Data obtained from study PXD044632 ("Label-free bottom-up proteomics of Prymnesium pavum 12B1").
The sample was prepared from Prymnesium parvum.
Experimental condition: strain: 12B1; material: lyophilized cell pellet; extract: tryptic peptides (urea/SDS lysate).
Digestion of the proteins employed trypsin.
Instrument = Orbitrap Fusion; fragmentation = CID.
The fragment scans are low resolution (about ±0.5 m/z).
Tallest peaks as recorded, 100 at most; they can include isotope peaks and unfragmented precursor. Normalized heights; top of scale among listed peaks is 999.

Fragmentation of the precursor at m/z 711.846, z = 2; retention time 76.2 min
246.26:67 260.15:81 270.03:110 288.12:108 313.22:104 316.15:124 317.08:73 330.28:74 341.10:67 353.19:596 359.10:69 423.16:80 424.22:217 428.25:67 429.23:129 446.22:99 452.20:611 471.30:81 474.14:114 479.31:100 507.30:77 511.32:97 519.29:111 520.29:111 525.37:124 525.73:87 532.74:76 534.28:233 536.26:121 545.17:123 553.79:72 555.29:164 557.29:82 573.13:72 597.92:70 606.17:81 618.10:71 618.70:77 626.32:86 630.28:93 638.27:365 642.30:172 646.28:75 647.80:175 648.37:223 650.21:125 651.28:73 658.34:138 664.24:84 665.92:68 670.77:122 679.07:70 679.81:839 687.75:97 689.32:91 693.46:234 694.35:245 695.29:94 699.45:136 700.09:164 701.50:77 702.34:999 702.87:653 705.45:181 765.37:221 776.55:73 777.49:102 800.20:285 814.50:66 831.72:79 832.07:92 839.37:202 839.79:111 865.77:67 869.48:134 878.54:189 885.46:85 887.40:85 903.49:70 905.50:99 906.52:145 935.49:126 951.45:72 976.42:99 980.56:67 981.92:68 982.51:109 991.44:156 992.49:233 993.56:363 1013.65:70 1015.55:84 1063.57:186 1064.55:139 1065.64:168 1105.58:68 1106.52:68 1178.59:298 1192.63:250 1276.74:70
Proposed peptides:
1) FPDGGALTQIM(ox)EK | confident
Elemental formula: C62H99N15O21S; Calculated mass: 1421.6861 Da; Bonds covered: 10 of 12; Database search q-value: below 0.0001; Protein match: Nitrate reductase (AB1Y20_022761, A0AB34JHZ0); Residues: 672-684; Protein's organism: Prymnesium parvum; Neutral mass: 1421.677 Da
Interpreted peaks: [(423.16, "y3"), (446.22, "a5"), (474.14, "b5"), (519.29, "y4-NH3"), (536.26, "y4"), (545.17, "b6"), (638.27, "y12^2+"), (646.28, "y5-H2O"), (658.34, "b7"), (664.24, "y5"), (702.87, "precursor-H2O^2+"), (765.37, "y6"), (869.48, "b9-H2O"), (878.54, "y7"), (887.40, "b9"), (982.51, "b10-H2O"), (1063.57, "y10"), (1064.55, "y10 13C"), (1178.59, "y11"), (1276.74, "b12")]